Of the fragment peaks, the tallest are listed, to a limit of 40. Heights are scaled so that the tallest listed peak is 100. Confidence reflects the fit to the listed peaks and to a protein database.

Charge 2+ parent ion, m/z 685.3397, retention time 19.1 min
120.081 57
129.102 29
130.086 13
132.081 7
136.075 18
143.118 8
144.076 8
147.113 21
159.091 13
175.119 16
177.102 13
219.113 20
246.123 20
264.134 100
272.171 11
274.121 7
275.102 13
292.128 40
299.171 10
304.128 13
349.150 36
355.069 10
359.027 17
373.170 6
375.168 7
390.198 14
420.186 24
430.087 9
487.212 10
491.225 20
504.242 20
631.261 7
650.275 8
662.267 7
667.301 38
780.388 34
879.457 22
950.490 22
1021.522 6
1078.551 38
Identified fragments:
mz,ion
120.08,imm F
129.10,y1-H2O
130.09,y1-NH3
136.08,imm Y
147.11,y1
264.13,a2
274.12,b2-H2O
292.13,b2
299.17,internal GAAV
349.15,b3
373.17,y3-NH3
390.20,y3
420.19,b4
487.21,y4-NH3
491.23,b5
504.24,y4
650.28,y5-NH3
667.30,y5
780.39,y6
879.46,y7
950.49,y8
1021.52,y9
1078.55,y10
Putative IDs:
* [Carbamidomethyl]-SFGAAVIYNNEK - favoured
Neutral mass: 1368.665 Da

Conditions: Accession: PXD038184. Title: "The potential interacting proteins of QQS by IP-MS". The sample originates from Arabidopsis thaliana. Recorded for this sample: material: anthers; time: flower stage 12-15; extract: immunoprecipitate. Protease for the digest: trypsin. Instrument: LTQ, HCD.